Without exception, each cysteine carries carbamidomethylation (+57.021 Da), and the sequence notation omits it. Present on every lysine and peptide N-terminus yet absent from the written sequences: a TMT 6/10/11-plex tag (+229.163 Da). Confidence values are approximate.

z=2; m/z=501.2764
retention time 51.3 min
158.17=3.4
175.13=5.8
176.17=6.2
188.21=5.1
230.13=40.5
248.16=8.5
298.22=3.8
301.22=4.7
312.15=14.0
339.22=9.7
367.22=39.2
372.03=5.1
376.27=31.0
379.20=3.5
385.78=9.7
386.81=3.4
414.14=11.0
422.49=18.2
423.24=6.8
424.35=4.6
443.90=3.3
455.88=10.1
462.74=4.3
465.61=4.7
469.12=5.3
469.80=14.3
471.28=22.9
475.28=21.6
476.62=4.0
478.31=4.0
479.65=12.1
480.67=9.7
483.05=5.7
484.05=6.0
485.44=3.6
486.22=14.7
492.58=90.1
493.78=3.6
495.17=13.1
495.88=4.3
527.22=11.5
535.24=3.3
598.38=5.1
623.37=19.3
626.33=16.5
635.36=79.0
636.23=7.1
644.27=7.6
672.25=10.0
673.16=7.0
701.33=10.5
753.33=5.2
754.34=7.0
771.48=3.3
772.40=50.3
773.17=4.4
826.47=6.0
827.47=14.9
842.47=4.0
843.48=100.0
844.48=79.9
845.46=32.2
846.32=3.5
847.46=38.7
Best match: AANHFGR
Match confidence: high, 95%
Mods: only the fixed ones
Elemental formula: C41[13C]4H69N14[15N]O11
Monoisotopic mass: 1000.5406 Da
Intensity explained: 20%
Backbone bonds with an ion: 5 of 6
Protein: proton-translocating NAD(P)(+) transhydrogenase (Nnt, A0A8I6A0P0)
Residues: 262-268
Neutral mass: 1000.538 Da
Explained peaks: y1-NH3 = 158.17 | y1 = 175.13 | b1 = 301.22 | b4++ = 312.15 | y3 = 379.20 | b5++ = 385.78 | b3-NH3 = 469.12 | b3 = 486.22 | parent-H2O++ = 492.58 | b4 = 623.37 | y6 = 701.33 | b5-NH3 = 753.33 | b6 = 827.47

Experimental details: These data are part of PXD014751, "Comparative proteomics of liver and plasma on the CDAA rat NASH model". Sample origin: Rattus norvegicus. The sample: strain: Han Wistar (RjHan:WI); time: 12 weeks on diet; diet: CDAA and CSAA animals mixed in one TMT plex. The proteins underwent trypsin digestion. Precursors were fragmented using CID; instrument: Orbitrap Fusion Lumos. Expect fragment mass errors of up to 0.5 m/z.